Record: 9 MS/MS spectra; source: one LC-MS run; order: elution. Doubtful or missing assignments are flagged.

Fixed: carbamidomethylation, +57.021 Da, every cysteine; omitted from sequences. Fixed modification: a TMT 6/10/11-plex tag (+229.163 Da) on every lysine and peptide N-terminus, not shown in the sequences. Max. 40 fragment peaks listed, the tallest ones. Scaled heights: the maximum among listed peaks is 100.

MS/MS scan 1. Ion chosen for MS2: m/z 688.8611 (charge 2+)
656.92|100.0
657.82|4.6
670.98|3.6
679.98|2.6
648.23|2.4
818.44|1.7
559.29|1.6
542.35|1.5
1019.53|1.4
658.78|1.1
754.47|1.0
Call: QALM[Oxidation]EQQQR
Certainty: fairly confident
Backbone bonds with an ion: 0 of 8
Fragment ions:
679.98,precursor-H2O^2

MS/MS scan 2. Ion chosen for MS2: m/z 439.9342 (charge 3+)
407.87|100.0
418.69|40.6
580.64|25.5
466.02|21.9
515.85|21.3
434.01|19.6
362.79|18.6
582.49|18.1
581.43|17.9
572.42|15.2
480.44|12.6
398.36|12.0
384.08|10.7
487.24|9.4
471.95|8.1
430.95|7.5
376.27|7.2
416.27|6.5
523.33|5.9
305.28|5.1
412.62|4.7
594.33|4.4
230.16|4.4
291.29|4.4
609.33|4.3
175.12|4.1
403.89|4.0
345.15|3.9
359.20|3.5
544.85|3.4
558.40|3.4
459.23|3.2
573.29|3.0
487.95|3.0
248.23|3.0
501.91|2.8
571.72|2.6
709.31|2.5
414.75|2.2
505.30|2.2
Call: DKEGAALR
Certainty: tentative
Fragment ions:
175.12,y1 +R
359.20,y3 +AL
345.15,b1 +D
480.44,b5^2
515.85,b6^2 +A
572.42,b7^2 +L
487.24,y5 or y7^2
434.01,precursor-H2O^3

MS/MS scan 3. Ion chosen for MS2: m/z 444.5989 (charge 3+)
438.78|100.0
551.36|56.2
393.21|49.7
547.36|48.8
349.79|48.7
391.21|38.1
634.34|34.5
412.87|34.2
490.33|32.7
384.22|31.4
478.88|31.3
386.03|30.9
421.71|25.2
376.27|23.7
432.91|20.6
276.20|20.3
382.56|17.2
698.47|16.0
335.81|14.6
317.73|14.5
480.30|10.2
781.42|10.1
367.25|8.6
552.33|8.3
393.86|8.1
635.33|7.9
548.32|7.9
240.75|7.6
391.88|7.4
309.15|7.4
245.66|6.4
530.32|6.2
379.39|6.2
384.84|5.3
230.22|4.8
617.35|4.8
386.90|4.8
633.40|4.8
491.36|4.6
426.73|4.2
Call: HIAFSGNK
Certainty: confident
Backbone bonds with an ion: 7 of 7
Fragment ions:
376.27,y1 +K
490.33,y2 +N
245.66,y2^2
547.36,y3 +G
634.34,y4 +S
317.73,y4^2
781.42,y5 +F
391.21,y5^2
426.73,y6^2 +A
367.25,b1 +H
480.30,b2 +I
240.75,b2^2
551.36,b3 +A
276.20,b3^2
698.47,b4 +F
349.79,b4^2
393.21,b5^2 +S
421.71,b6^2 +G
478.88,b7^2 +N
530.32,y3-NH3
617.35,y4-NH3
384.22,b5-H2O^2
412.87,b6-H2O^2
438.78,precursor-H2O^3
491.36,y2 13C
548.32,y3 13C
552.33,b3 13C
635.33,y4 13C

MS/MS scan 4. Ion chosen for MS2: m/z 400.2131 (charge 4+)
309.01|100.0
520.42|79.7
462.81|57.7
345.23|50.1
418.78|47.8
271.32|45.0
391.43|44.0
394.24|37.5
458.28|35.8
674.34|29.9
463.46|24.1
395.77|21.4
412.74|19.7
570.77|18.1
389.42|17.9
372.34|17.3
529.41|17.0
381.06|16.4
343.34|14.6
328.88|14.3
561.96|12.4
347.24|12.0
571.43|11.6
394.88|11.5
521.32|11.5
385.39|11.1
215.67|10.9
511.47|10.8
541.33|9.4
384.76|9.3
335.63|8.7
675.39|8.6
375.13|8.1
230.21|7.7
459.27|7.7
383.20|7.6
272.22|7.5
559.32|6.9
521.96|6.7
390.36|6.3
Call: DITDHMDRLPR
Certainty: confident
Backbone bonds with an ion: 7 of 10
Fragment ions:
541.33,y4
328.88,y5^2 +D
394.24,y6^2 +M
462.81,y7^2 +H
309.01,y7^3
520.42,y8^2 +D
570.77,y9^2 +T
381.06,y9^3
418.78,y10^3 +I
345.23,b1 +D
458.28,b2 +I
559.32,b3 +T
674.34,b4 +D
529.41,b7^2 +HMD
385.39,y3 or y6-H2O^2
395.77,precursor-H2O^4
459.27,b2 13C
675.39,b4 13C

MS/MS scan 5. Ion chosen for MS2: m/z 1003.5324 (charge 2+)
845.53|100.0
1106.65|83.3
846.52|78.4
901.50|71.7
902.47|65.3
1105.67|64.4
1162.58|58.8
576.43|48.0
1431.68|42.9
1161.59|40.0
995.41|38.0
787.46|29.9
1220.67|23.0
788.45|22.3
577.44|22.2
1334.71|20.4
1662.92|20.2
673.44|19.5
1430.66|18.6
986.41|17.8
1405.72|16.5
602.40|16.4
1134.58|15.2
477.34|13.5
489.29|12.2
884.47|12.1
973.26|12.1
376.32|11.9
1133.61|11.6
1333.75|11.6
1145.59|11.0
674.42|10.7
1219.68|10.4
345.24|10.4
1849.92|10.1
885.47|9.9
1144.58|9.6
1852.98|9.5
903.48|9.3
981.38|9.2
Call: DGSLANNPYPGDVTK
Certainty: confident
Backbone bonds with an ion: 10 of 14
Fragment ions:
376.32,y1 +K
477.34,y2 +T
576.43,y3 +V
845.53,y6 +PGD
1105.67,y8 +PY
1219.68,y9 +N
1333.75,y10 +N
345.24,b1 +D
489.29,b3 +GS
602.40,b4 +L
673.44,b5 +A
787.46,b6 +N
901.50,b7 +N
1161.59,b9 +PY
1430.66,b12 +PGD
884.47,b7-NH3
1144.58,b9-NH3
1133.61,a9
995.41,precursor-NH3^2
577.44,y3 13C

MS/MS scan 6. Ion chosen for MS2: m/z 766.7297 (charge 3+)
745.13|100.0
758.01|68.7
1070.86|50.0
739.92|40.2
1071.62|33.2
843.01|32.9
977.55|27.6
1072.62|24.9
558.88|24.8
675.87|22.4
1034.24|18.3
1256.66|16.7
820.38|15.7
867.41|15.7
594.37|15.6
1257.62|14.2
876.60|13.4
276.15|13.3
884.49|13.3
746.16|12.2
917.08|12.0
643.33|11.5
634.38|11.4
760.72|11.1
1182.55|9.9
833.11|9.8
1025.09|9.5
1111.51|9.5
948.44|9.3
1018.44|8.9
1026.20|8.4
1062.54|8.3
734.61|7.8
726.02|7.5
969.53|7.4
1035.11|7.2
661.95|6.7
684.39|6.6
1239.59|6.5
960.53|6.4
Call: DGEKVEAYQWSVSEGR
Certainty: confident
Backbone bonds with an ion: 10 of 15
Fragment ions:
634.38,y6
820.38,y7 +W
948.44,y8 +Q
1111.51,y9 +Y
1182.55,y10 +A
884.49,y13^2 +KVE
977.55,y15^2 +GE
558.88,b6^2
594.37,b7^2 +A
675.87,b8^2 +Y
739.92,b9^2 +Q
833.11,b10^2 +W
876.60,b11^2 +S
1034.24,b14^2 +VSE
1062.54,b15^2 +G
867.41,b11-H2O^2
917.08,b12-H2O^2
960.53,b13-H2O^2
1025.09,b14-H2O^2
760.72,precursor-H2O^3

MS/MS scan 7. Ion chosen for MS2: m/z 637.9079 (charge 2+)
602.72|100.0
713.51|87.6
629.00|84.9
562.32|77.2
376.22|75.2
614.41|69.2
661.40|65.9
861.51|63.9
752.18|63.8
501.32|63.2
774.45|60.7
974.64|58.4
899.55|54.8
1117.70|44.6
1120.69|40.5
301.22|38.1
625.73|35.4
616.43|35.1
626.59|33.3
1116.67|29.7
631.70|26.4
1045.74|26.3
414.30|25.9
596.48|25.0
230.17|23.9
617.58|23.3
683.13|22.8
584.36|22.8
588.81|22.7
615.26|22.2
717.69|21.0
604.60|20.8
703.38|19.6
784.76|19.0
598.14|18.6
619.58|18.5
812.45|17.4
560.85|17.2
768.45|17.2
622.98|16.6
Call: ALSVAVEK
Certainty: leaning
Fragment ions:
376.22,y1 +K
774.45,y5
861.51,y6 +S
974.64,y7 +L
301.22,b1 +A
414.30,b2 +L
501.32,b3 +S
899.55,b7
629.00,precursor-H2O^2

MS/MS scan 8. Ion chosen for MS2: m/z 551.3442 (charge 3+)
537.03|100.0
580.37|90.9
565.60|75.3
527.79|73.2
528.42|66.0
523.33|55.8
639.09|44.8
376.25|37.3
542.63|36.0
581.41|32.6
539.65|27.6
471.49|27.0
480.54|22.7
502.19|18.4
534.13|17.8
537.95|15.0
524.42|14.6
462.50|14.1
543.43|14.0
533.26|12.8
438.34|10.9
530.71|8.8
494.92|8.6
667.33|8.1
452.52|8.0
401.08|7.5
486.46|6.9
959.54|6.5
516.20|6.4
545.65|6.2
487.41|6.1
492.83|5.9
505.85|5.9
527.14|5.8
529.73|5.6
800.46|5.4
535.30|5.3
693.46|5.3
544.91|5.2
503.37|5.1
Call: LLPGFTTLGFK
Certainty: fairly confident
Backbone bonds with an ion: 4 of 10
Fragment ions:
376.25,y1 +K
523.33,y2 +F
580.37,y3 +G
693.46,y4 +L
959.54,b7
480.54,b7^2
537.03,b8^2 +L
565.60,b9^2 +G
639.09,b10^2 +F
438.34,b2-H2O
471.49,b7-H2O^2
527.79,b8-H2O^2
545.65,precursor-H2O^3
524.42,y2 13C
581.41,y3 13C

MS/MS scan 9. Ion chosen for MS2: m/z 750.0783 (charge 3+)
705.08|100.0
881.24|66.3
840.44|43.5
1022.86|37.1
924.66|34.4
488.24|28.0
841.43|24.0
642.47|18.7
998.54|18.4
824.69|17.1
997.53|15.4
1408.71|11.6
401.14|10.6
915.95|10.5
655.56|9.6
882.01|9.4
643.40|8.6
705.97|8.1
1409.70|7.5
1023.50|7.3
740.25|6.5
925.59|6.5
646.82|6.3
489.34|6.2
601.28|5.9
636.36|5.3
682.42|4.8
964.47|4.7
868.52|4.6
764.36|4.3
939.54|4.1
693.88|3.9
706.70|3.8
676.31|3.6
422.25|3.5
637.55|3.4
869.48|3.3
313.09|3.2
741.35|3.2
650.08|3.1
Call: IWIPEEPSQVPAALSPVW
Certainty: fairly confident
Backbone bonds with an ion: 9 of 17
Fragment ions:
401.14,y3 +PVW
488.24,y4 +S
601.28,y5 +L
840.44,y8 +PAA
939.54,y9 +V
642.47,b3 +IWI
868.52,b5 +PE
997.53,b6 +E
655.56,b9^2 +PSQ
1408.71,b10 +V
705.08,b10^2
824.69,b13^2 +PAA
881.24,b14^2 +L
924.66,b15^2 +S
1022.86,b17^2 +PV
915.95,b15-H2O^2 or b15-NH3^2
489.34,y4 13C
643.40,b3 13C
841.43,y8 13C
869.48,b5 13C
1409.70,b10 13C

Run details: The sample was sourced from Homo sapiens. Conditions of this sample: fraction: 18. Protein cleavage by trypsin. Data were collected with CID fragmentation on Orbitrap Fusion Lumos. The fragment scans are low resolution (about ±0.5 m/z).